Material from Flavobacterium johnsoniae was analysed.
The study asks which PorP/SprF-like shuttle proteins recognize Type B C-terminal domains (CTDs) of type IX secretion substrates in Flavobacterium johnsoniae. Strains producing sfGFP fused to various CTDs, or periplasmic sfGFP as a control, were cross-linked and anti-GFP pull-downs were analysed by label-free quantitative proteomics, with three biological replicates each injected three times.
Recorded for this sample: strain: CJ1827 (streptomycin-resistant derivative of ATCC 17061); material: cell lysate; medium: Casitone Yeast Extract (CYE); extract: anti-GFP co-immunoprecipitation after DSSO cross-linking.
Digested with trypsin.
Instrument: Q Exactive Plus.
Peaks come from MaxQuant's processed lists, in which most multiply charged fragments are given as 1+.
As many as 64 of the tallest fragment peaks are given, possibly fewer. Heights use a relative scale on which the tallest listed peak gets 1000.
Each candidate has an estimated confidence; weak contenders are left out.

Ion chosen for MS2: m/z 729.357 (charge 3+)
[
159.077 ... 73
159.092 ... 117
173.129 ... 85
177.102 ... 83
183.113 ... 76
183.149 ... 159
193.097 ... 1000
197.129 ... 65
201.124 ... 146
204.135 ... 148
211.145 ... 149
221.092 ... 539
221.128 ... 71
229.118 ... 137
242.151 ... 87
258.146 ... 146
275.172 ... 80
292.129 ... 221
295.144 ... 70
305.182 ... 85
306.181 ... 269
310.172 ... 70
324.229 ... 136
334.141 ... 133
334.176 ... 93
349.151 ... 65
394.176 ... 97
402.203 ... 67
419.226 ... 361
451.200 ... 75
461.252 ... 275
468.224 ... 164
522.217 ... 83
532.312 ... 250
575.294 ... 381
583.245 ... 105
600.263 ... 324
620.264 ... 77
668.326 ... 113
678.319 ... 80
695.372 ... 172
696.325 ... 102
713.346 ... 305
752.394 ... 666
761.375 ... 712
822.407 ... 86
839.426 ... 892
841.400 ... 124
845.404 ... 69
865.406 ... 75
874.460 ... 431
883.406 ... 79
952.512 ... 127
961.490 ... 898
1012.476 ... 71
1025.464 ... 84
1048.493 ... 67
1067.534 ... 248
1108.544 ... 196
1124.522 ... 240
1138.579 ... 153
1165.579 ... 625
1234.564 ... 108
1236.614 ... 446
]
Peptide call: none found